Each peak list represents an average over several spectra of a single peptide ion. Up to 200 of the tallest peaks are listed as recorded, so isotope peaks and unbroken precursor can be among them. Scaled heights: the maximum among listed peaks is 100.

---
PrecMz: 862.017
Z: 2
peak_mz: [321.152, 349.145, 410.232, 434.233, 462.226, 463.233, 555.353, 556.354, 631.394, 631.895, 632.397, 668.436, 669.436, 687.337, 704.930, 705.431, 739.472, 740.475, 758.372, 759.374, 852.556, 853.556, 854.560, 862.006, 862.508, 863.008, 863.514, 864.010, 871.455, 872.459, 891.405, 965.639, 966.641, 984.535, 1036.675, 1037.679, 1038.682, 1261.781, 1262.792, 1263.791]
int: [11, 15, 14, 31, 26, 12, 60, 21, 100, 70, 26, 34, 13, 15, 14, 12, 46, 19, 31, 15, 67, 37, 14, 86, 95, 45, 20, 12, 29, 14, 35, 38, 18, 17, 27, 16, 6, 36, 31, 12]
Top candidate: LSGGFPQAILALPALVR, almost certain
Chemical formula: C81H135N21O20 | Calculated mass: 1722.0192 Da
Identified fragments:
m/z 349.145: int SGGF
m/z 410.232: int PQAI
m/z 434.233: a_5
m/z 462.226: b_5
m/z 463.233: b_5 isotope
m/z 555.353: y_5
m/z 556.354: y_5 isotope
m/z 631.394: y_12++
m/z 631.895: y_12++ isotope
m/z 632.397: y_12++ 2nd isotope
m/z 668.436: y_6
m/z 669.436: y_6 isotope
m/z 687.337: b_7
m/z 704.930: y_13++
m/z 705.431: y_13++ isotope
m/z 739.472: y_7
m/z 740.475: y_7 isotope
m/z 758.372: b_8
m/z 759.374: b_8 isotope
m/z 852.556: y_8
m/z 853.556: y_8 isotope
m/z 854.560: y_8 2nd isotope
m/z 862.006: precursor++
m/z 862.508: precursor++ isotope
m/z 863.008: precursor++ 2nd isotope
m/z 863.514: precursor++ 3rd isotope
m/z 871.455: b_9
m/z 872.459: b_9 isotope
m/z 965.639: y_9
m/z 966.641: y_9 isotope
m/z 984.535: b_10
m/z 1036.675: y_10
m/z 1037.679: y_10 isotope
m/z 1038.682: y_10 2nd isotope
m/z 1261.781: y_12
m/z 1262.792: y_12 isotope
m/z 1263.791: y_12 2nd isotope

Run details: organism=Zea mays. The data were collected using CID fragmentation.